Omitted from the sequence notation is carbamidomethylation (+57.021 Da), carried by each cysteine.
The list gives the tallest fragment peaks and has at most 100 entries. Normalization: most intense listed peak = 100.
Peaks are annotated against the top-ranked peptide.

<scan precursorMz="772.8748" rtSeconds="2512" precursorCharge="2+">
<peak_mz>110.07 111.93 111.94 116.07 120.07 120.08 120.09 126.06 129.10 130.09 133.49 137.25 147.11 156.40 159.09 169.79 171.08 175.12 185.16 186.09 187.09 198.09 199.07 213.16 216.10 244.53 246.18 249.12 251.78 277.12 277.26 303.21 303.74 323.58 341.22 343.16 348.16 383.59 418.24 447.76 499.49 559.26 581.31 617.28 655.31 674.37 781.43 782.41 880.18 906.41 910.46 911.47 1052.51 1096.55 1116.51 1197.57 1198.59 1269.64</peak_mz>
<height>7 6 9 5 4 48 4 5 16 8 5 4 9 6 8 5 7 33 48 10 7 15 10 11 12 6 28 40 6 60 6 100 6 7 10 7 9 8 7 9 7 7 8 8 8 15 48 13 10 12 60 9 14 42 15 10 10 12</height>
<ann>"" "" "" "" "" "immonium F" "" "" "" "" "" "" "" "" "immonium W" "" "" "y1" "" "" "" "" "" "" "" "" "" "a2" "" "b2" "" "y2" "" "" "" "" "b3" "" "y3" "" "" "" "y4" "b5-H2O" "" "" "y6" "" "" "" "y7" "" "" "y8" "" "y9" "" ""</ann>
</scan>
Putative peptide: FEATWETVYDKR (99%)
PTMs: none; Formula: C71H101N17O22; Intensity explained: 52%; Bonds covered: 9 of 11; Measured neutral mass: 1543.735 Da; Order not fixed by the main ion series: F1-E2, T7-V8

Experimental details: The sample material stems from Homo sapiens. Proteins were digested with trypsin. Spectra were acquired by HCD fragmentation.